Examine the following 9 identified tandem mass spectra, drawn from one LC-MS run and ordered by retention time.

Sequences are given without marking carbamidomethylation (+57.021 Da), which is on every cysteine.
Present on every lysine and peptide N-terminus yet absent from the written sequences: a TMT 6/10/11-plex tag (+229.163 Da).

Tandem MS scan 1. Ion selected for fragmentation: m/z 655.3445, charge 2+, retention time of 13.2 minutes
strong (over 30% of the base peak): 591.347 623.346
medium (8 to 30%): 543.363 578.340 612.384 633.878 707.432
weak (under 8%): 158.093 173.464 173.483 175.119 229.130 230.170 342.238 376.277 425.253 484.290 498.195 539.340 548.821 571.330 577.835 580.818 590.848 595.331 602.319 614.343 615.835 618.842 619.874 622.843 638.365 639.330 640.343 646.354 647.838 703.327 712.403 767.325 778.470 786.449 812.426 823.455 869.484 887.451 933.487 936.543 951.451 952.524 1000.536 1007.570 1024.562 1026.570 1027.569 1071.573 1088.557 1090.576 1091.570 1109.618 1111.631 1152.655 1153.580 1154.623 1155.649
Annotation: y_1+ = 175.119, y_5+ = 543.363, y_7+ = 786.449, y_8+ = 933.487, b_4+ = 767.325, b_6+ = 951.451, y_1-NH3+ = 158.093, y_2-NH3+ = 229.130, y_8-CH4SO+ = 869.484, b_4-CH4SO+ = 703.327, b_6-CH4SO+ = 887.451, b_7-CH4SO+ = 1000.536, b_8-CH4SO+ = 1071.573, precursor-CH4SO++ = 623.346, whole tag = 230.170
Candidate sequences:
- M[+15.9949]M[+15.9949]QDLALAR [highly likely, 90%]
Intensity explained: 32%; Cleavages seen: 5 of 8; Neutral mass: 1308.674 Da

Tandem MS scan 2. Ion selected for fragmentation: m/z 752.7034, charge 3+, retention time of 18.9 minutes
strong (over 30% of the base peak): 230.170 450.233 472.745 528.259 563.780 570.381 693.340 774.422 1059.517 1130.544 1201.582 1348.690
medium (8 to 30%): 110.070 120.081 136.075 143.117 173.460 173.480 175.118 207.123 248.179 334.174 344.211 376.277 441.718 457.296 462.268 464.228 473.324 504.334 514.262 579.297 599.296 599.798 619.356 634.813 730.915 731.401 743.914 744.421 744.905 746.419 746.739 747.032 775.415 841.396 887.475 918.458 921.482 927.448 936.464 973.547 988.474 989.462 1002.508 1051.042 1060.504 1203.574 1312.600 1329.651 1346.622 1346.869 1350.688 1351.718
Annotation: y_1+ = 175.118, y_4+ = 462.268, y_7+ = 841.396, y_8+ = 988.474, y_9+ = 1059.517, y_10+ = 1130.544, y_11+ = 1201.582, y_12+ = 1329.651, b_3+ = 579.297, b_4+ = 693.340, b_6+ = 927.448, b_6++ = 464.228, b_7++ = 528.259, b_8++ = 563.780, b_9++ = 599.296, b_10++ = 634.813, y_12-NH3+ = 1312.600, precursor-NH3+++ = 747.032, imm. H = 110.070, imm. F = 120.081, imm. Y = 136.075, whole tag = 230.170, b_9++ isotope = 599.798
Candidate sequences:
- YGENPHQAAAFYTDSSLR [almost certain, 99%]
Intensity explained: 45%; Cleavages seen: 10 of 17; Neutral mass: 2255.088 Da

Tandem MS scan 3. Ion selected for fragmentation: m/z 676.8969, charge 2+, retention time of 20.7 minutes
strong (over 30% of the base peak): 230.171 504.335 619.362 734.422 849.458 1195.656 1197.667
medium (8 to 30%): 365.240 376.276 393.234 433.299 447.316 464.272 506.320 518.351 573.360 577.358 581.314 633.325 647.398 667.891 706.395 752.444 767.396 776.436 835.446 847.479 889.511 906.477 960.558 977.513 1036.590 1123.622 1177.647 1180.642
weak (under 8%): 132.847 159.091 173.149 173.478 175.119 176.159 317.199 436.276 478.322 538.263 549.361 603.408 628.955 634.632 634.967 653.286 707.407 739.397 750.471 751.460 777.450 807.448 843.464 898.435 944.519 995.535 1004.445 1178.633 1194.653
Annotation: y_1+ = 376.276, y_2+ = 447.316, y_3+ = 518.351, y_4+ = 647.398, y_5+ = 776.436, y_6+ = 889.511, y_7+ = 1036.590, b_1+ = 317.199, b_2+ = 464.272, b_3+ = 577.358, b_4+ = 706.395, b_5+ = 835.446, b_6+ = 906.477, b_7+ = 977.513, a_2+ = 436.276, a_3+ = 549.361, a_5+ = 807.448, precursor-H2O++ = 667.891, whole tag = 230.171
Candidate sequences:
- SFIEEAAK [almost certain, 99%]
Intensity explained: 26%; Cleavages seen: 7 of 7; Neutral mass: 1351.779 Da

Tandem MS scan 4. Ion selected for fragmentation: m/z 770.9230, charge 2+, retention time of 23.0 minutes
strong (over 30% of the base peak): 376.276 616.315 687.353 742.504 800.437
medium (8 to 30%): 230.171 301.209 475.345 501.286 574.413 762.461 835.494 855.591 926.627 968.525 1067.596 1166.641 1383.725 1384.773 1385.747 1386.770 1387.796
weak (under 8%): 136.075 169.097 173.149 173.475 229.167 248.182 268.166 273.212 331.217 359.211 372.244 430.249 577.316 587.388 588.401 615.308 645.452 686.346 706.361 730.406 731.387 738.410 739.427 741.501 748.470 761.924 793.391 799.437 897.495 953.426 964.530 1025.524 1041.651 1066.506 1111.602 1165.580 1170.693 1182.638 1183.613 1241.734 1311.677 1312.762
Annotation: y_1+ = 376.276, y_2+ = 475.345, y_4+ = 748.470, y_5+ = 835.494, y_6+ = 964.530, y_7+ = 1111.602, y_8+ = 1182.638, b_1+ = 359.211, b_2+ = 430.249, b_3+ = 577.316, b_4+ = 706.361, b_5+ = 793.391, b_6+ = 953.426, b_7+ = 1066.506, b_8+ = 1165.580, a_1+ = 331.217, precursor-H2O++ = 761.924, whole tag = 230.171
Candidate sequences:
- EAFESCLVK [highly likely, 90%]
Intensity explained: 23%; Cleavages seen: 8 of 8; Neutral mass: 1539.831 Da

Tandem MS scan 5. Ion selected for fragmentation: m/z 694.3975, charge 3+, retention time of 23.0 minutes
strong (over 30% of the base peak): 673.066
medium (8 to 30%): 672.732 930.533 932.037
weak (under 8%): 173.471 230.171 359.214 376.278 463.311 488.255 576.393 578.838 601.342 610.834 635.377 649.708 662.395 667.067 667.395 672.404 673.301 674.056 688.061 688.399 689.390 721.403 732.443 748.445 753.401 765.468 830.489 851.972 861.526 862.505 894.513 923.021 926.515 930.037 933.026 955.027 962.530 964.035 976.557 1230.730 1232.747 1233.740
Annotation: y_1+ = 376.278, y_2+ = 463.311, y_3+ = 576.393, y_5+ = 748.445, y_6+ = 861.526, y_7+ = 976.557, b_1+ = 359.214, b_2+ = 488.255, b_3+ = 601.342, b_6++ = 610.834, b_9++ = 753.401, precursor-CH4SO+++ = 673.066, precursor-H2O+++ = 688.399, whole tag = 230.171
Candidate sequences:
- EELM[+15.9949]KDIGDLSK [highly likely, 90%]
Intensity explained: 58%; Cleavages seen: 9 of 11; Neutral mass: 2080.171 Da

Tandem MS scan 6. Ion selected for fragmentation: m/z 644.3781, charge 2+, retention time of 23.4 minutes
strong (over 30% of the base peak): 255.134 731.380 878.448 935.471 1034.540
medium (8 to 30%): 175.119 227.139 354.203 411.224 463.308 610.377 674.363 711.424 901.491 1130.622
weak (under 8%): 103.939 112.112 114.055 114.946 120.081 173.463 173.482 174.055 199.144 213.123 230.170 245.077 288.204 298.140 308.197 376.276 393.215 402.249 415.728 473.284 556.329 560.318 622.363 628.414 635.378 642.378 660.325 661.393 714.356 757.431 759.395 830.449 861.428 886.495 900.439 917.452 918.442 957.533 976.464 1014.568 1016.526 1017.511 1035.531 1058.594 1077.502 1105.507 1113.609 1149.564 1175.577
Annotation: y_1+ = 175.119, y_6+ = 628.414, y_8+ = 886.495, y_9+ = 957.533, b_2+ = 402.249, b_5+ = 759.395, b_6+ = 830.449, b_7+ = 901.491, b_8+ = 1014.568, precursor-H2O++ = 635.378, whole tag = 230.170
Candidate sequences:
- TAEEVAALVR [highly likely, 90%]
Intensity explained: 9%; Cleavages seen: 8 of 9; Neutral mass: 1286.742 Da

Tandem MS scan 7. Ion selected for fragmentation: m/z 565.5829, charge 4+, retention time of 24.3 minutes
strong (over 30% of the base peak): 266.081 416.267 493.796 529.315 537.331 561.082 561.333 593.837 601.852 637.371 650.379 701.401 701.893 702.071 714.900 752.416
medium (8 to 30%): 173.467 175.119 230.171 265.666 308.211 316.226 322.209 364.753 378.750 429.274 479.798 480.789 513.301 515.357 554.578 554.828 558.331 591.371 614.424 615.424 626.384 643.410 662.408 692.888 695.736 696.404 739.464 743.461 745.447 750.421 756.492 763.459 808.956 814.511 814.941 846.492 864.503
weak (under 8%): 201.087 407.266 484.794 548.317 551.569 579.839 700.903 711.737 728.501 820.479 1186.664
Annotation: y_1+ = 175.119, y_3++ = 316.226, y_5++ = 416.267, y_6++ = 480.789, y_7++ = 537.331, y_8++ = 601.852, y_9++ = 637.371, y_10++ = 701.893, y_11++ = 752.416, y_12++ = 808.956, b_3++ = 265.666, b_4+ = 643.410, b_4++ = 322.209, b_5+ = 756.492, b_5++ = 378.750, b_6++ = 429.274, b_7++ = 493.796, b_8++ = 529.315, b_9+ = 1186.664, b_9++ = 593.837, b_10++ = 650.379, b_11++ = 714.900, b_12++ = 750.421, b_13++ = 814.941, b_15+++ = 695.736, y_2-NH3+ = 515.357, y_3-NH3+ = 614.424, y_4-NH3+ = 743.461, y_5-H2O++ = 407.266, y_10-H2O++ = 692.888, b_3-NH3+ = 513.301, b_4-NH3+ = 626.384, b_5-NH3+ = 739.464, b_7-H2O++ = 484.794, a_5+ = 728.501, precursor-H2O++++ = 561.082, int. EA = 201.087, whole tag = 230.171, precursor-H2O++++ isotope = 561.333
Candidate sequences:
- RGSILTEAELEAEVKR [almost certain, 99%]
Intensity explained: 72%; Cleavages seen: 12 of 15; Neutral mass: 2258.302 Da

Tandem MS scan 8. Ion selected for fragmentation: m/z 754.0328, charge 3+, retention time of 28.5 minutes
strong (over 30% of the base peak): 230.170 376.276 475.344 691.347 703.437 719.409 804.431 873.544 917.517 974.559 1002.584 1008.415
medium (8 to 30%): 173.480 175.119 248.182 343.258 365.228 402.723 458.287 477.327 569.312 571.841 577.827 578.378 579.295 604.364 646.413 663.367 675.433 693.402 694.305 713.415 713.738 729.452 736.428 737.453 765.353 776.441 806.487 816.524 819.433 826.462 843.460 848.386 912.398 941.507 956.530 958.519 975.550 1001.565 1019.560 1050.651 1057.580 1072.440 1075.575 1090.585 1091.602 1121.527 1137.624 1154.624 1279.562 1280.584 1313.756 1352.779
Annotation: y_1+ = 175.119, y_4+ = 579.295, y_6+ = 765.353, y_7+ = 912.398, b_5+ = 691.347, b_6+ = 804.431, b_7+ = 917.517, b_9+ = 1075.575, y_7-CH4SO+ = 848.386, y_8-CH4SO+ = 1008.415, b_8-H2O+ = 956.530, b_9-H2O+ = 1057.580, a_6+ = 776.441, whole tag = 230.170
Candidate sequences:
- SSTGELLGTLCM[+15.9949]ADFQER [almost certain, 99%]
Intensity explained: 32%; Cleavages seen: 8 of 17; Neutral mass: 2259.077 Da

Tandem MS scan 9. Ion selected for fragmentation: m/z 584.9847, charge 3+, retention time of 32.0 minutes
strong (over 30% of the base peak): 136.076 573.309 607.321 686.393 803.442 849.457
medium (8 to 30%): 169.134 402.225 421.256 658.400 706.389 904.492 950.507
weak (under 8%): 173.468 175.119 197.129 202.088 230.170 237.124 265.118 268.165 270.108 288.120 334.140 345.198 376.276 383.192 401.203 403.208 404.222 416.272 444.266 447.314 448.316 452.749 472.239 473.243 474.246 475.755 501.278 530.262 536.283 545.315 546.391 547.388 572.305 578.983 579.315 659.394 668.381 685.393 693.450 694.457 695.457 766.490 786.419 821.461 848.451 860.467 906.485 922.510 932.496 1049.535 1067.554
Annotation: y_1+ = 175.119, y_3+ = 421.256, y_4+ = 536.283, y_5+ = 607.321, y_6+ = 706.389, y_7+ = 803.442, y_7++ = 402.225, y_8+ = 904.492, y_8++ = 452.749, y_9+ = 1067.554, b_1+ = 345.198, b_2+ = 444.266, b_3+ = 573.309, b_4+ = 686.393, b_5+ = 849.457, b_6+ = 950.507, y_7-NH3+ = 786.419, y_9-H2O+ = 1049.535, b_4-H2O+ = 668.381, b_6-H2O+ = 932.496, a_2+ = 416.272, a_3+ = 545.315, a_4+ = 658.400, a_5+ = 821.461, a_6+ = 922.510, precursor-H2O+++ = 578.983, precursor-NH3+++ = 579.315, int. PV-CO = 169.134, int. PV = 197.129, int. YT-CO = 237.124, int. YT = 265.118, int. PVA = 268.165, int. ADF = 334.140, int. PVAD = 383.192, int. PVADF = 530.262, imm. Y = 136.076, whole tag = 230.170
Candidate sequences:
- DVEIYTPVADFVR [almost certain, 99%]
Intensity explained: 85%; Cleavages seen: 11 of 12; Neutral mass: 1751.932 Da

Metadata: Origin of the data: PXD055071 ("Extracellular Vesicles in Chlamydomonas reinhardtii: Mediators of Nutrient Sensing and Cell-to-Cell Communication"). Organism of origin: Chlamydomonas reinhardtii. Recorded for this sample: material: extracellular vesicles from culture medium. Cleaved with trypsin. Mass spectrometer: Orbitrap Fusion. Fragmentation method: HCD.